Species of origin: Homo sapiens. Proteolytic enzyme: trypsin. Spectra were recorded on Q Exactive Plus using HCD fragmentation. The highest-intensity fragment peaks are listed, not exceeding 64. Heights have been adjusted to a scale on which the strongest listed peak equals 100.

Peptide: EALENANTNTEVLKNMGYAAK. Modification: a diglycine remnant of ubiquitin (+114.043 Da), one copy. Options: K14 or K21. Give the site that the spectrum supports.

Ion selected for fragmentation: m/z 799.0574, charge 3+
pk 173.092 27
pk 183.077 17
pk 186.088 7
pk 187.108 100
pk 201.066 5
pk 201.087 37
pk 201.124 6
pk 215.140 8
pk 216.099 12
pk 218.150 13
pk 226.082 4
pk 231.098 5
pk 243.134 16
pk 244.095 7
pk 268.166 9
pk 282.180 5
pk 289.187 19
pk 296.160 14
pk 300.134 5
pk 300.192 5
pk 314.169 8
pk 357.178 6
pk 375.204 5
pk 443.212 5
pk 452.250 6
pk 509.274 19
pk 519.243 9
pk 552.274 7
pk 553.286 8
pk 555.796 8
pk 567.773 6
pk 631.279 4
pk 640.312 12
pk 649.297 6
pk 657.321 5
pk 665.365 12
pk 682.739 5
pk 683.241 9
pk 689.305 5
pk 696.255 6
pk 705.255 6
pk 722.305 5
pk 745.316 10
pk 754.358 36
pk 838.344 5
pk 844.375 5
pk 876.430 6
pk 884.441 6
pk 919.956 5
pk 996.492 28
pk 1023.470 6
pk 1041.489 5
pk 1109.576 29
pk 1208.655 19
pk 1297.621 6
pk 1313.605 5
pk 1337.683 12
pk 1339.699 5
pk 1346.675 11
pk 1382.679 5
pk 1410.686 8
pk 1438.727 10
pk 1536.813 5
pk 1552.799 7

The observation of y2 at 218.150, y3 at 289.187 and y5 at 509.274 is consistent with K14 and inconsistent with K21. The site is K14, and the peptide is written EALENANTNTEVLK[GG]NMGYAAK.

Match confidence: almost certain, 99%
Annotated peaks: a2 (173.092), b2-H2O (183.077), NA internal (186.088), b2 (201.087), y2-NH3 (201.124), LE-CO internal (215.140), NT internal (216.099), y2 (218.150), EN-H2O internal (226.082), TE internal (231.098), LE internal (243.134), EN internal (244.095), y3 (289.187), b3-H2O (296.160), b3 (314.169), LEN internal (357.178), b4 (443.212), y4 (452.250), y5 (509.274), y6 (640.312), y7 (754.358), y15(2+) (884.441), y16(2+) (919.956), y8 (996.492), y18(2+) (1041.489), y9 (1109.576), y10 (1208.655), y11 (1337.683), y12 (1438.727), y13 (1552.799)